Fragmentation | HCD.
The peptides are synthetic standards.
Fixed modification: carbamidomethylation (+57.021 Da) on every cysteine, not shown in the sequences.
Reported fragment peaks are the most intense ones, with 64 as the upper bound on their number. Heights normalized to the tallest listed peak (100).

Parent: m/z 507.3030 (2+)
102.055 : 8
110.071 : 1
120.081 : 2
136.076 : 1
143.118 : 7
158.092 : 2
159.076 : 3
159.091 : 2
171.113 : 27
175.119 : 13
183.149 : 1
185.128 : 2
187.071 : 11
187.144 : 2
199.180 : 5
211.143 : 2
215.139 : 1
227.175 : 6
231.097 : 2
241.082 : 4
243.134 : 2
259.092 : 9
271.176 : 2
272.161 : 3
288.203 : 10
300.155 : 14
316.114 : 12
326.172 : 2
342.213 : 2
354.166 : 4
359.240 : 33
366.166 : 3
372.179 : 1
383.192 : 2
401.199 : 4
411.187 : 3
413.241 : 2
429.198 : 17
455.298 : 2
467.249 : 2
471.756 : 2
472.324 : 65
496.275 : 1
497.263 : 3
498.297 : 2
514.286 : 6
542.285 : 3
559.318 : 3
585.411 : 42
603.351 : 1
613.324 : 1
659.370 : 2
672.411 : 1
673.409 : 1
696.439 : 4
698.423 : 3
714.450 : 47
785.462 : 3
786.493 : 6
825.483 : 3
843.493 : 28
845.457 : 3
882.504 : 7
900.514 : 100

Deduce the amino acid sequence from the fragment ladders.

Precursor m/z 507.3030 at 2+ works out to 1012.591 Da neutral mass.

We read the y series from the C-terminus, starting from water plus a proton (19.018):
y1 175.119: +156.101 = R
y2 288.203: +113.084 = L/I
y3 359.240: +71.037 = A
y4 472.324: +113.084 = L/I
y5 585.411: +113.087 = L/I
y6 714.450: +129.039 = E
y7 843.493: +129.043 = E
y8 900.514: +57.021 = G
Between the last y ion and the whole peptide (MH+): 113.08 = L/I

Start at 1.007 (a proton) and follow the b series from the N-terminus:
b2 171.113: +170.106 = possibly A + V, or G + L/I
b3 300.155: +129.042 = E
b4 429.198: +129.043 = E
b5 542.285: +113.087 = L/I

Spectrum assigned to LGEEILALR (calc. 1012.592 Da). Telling L from I takes more than these masses.

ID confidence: 99%
Fragment matches: y8 900.514 | y4 472.324 | y6 714.450 | y5 585.411 | y3 359.240 | y7 843.493 | b2 171.113 | b4 429.198 | b3 300.155 | y1 175.119 | int(GEE) 316.114 | int(GE) 187.071 | y2 288.203 | int(EE) 259.092 | imm(E) 102.055 | y8-H2O 882.504 | a2 143.118 | a5 514.286 | int(IL) 227.175 | int(IL-CO) 199.180 | y6-H2O 696.439 | int(EEI-H2O) 354.166 | int(EE-H2O) 241.082 | b5 542.285 | b4-H2O 411.187 | y7-H2O 825.483 | a3 272.161 | int(GE-CO) 159.076 | prec-H2O(2+) 498.297 | int(EE-CO) 231.097 | y2-NH3 271.176 | y3-NH3 342.213 | y4-NH3 455.298 | int(EI) 243.134 | y7-H2O(2+) 413.241 | int(LA) 185.128 | y1-NH3 158.092 | int(EI-CO) 215.139 | int(EEI) 372.179